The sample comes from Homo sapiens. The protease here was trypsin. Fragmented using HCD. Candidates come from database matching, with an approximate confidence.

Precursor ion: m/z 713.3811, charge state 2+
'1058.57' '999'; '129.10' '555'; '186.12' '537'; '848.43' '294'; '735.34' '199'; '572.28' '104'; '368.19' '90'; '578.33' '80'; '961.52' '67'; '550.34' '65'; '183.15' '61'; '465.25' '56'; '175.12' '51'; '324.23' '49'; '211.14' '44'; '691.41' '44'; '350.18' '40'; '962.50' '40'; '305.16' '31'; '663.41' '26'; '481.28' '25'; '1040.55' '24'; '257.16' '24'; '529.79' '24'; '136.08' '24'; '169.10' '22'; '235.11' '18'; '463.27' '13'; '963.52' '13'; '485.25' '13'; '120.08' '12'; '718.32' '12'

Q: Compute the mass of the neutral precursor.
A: First m/z − 1.00728, then × 2: 1424.748 Da.

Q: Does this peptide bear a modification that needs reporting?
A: Yes: cyclisation to pyroglutamate on the N-terminus.

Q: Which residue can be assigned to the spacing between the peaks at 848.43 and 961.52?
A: gap=113.09; residue=leucine or isoleucine (L/I); residue mass=113.08

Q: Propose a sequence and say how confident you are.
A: (pyro)-QAGKPILYSYFR (99%)

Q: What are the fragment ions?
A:
- y1, 175.12
- y3, 485.25
- y4, 572.28
- y5, 735.34
- y6, 848.43
- y7, 961.52
- y8, 1058.57
- y8(2+), 529.79
- b4, 368.19
- b5, 465.25
- b6, 578.33
- b7, 691.41
- y2-17, 305.16
- y5-17, 718.32
- y8-18, 1040.55
- b4-18, 350.18
- a6, 550.34
- a7, 663.41
- internal PI-28, 183.15
- internal GK, 186.12
- internal PI, 211.14
- internal AGK, 257.16
- internal PIL, 324.23
- imm(F), 120.08
- imm(Y), 136.08

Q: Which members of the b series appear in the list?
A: b4, b5, b6 and b7.